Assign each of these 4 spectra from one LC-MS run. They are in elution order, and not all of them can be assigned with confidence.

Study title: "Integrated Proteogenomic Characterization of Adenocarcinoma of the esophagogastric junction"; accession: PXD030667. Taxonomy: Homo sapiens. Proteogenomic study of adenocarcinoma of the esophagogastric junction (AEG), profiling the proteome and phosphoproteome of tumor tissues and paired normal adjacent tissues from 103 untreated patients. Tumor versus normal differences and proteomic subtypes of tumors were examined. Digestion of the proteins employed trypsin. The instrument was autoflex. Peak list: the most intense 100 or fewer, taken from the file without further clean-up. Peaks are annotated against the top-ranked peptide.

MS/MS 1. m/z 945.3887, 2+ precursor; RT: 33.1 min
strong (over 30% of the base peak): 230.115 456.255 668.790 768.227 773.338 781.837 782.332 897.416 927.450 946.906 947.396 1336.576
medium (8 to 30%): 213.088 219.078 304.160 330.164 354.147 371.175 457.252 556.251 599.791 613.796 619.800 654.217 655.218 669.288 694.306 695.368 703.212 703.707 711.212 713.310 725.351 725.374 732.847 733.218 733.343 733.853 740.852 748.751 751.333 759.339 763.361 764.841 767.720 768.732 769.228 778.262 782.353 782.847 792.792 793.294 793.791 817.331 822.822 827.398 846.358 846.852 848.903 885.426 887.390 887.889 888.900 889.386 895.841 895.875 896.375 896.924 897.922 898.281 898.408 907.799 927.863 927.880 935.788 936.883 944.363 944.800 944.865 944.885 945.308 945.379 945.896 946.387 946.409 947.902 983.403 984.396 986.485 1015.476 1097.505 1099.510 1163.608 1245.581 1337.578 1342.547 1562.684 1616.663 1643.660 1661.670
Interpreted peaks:
  230.115 y2 +PN
  456.255 b4
  725.351 b7 +PGD
  927.450 b9 +TT
  1342.547 b12 +ST(+79.97)F
  213.088 y2-NH3
  1097.505 b11-H3PO4
  1562.684 b15-H3PO4
  1643.660 b15-NH3
  781.837 b15-H3PO4 2+
  936.883 parent-NH3 2+
  782.332 b15-H3PO4 2+ isotope
Call: EGLRPGDTTST(+79.97)FC(+57.02)GTPN
Estimated confidence: 60%
Could also be: EGLRPGDTTS(+79.97)TFC(+57.02)GTPN 10%; EGLRPGDTTSTFC(+57.02)GT(+79.97)PN 10%

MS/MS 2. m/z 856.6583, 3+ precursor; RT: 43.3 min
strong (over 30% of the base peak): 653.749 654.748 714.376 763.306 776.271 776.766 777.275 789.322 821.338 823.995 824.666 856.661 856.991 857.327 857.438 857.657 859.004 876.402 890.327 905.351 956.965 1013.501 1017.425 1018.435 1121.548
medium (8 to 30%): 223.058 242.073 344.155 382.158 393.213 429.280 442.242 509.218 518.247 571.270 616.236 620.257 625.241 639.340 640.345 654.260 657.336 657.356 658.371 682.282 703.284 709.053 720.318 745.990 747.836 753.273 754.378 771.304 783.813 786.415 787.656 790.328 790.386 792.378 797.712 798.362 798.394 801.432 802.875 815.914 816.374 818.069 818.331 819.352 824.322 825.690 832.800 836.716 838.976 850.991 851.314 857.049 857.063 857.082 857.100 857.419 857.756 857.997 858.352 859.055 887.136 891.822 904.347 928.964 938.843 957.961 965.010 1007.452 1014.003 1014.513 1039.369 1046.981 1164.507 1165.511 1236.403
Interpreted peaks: none
Call: unassigned

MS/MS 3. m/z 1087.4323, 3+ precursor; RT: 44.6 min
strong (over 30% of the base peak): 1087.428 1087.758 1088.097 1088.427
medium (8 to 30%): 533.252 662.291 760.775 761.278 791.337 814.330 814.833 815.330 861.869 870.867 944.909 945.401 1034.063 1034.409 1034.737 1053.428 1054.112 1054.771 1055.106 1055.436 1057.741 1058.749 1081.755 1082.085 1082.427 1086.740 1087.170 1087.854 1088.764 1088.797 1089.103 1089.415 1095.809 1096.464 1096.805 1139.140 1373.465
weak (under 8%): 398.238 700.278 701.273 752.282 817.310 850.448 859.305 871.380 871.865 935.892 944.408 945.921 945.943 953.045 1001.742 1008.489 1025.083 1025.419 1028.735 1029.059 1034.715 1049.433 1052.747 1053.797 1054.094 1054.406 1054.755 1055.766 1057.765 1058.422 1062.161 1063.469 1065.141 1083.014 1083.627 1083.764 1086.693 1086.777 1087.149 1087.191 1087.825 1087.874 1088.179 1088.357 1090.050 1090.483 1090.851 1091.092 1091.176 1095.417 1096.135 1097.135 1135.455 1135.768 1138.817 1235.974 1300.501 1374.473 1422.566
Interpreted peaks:
  533.252 y5
  662.291 y6 +E
  791.337 y7 +E
  1373.465 y12
  760.775 y13 2+ +F
  817.310 y14 2+ +L
  398.238 b4
  700.278 b13 2+
  814.330 b15 2+ +ID
  870.867 b16 2+ +L
  944.408 b17 2+ +F
  1422.566 y13-H3PO4
  861.869 b16-H2O 2+
  1054.771 parent-H3PO4 3+
  1081.755 parent-NH3 3+
  1087.428 parent 3+
  761.278 y13 2+ isotope
  814.833 b15 2+ isotope
  815.330 b15 2+ 2nd isotope
  944.909 b17 2+ isotope
  1055.106 parent-H3PO4 3+ isotope
  1055.436 parent-H3PO4 3+ 2nd isotope
  1055.766 parent-H3PO4 3+ 3rd isotope
  1082.085 parent-NH3 3+ isotope
  1082.427 parent-NH3 3+ 2nd isotope
  1087.758 parent 3+ isotope
  1374.473 y12 isotope
Call: KPATPAEDDEDDDIDLFGS(+79.97)DNEEEDKEAA
Estimated confidence: 90%

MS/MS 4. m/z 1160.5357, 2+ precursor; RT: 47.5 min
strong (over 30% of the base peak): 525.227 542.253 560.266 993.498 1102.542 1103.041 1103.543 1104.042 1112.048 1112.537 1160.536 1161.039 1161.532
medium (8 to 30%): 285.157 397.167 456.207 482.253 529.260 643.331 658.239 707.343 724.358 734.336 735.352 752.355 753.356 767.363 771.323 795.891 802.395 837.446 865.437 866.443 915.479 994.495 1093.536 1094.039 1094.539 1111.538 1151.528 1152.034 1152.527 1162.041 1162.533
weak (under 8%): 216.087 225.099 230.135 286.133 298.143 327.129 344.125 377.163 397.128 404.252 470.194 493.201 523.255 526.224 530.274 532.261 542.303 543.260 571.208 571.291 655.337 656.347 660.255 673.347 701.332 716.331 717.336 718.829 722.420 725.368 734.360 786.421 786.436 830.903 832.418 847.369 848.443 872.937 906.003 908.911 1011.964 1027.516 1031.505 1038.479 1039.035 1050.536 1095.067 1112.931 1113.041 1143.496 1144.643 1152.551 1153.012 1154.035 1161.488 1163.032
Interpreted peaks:
  571.208 y4
  658.239 y5 +S
  771.323 y6 +L
  752.355 b7
  865.437 b8 +L
  993.498 b9 +Q
  1050.536 b10 +G
  718.829 b13 2+ +QEE
  560.266 y5-H3PO4
  673.347 y6-H3PO4
  786.436 y7-H3PO4
  915.479 y8-H3PO4
  397.167 b4-H2O
  734.336 b7-H2O
  866.443 b16-H2O 2+
  1038.479 b19-H3PO4 2+
  724.358 a7
  837.446 a8
  1111.538 parent-H3PO4 2+
  1151.528 parent-H2O 2+
  1160.536 parent 2+
  725.368 a7 isotope
  994.495 b9 isotope
  1112.048 parent-H3PO4 2+ isotope
  1152.034 parent-H2O 2+ isotope
  1152.527 parent-H2O 2+ 2nd isotope
  1161.039 parent 2+ isotope
  1161.532 parent 2+ 2nd isotope
  1162.041 parent 2+ 3rd isotope
Call: EGLDISHLQGQEELLSS(+79.97)QEK
Estimated confidence: 95%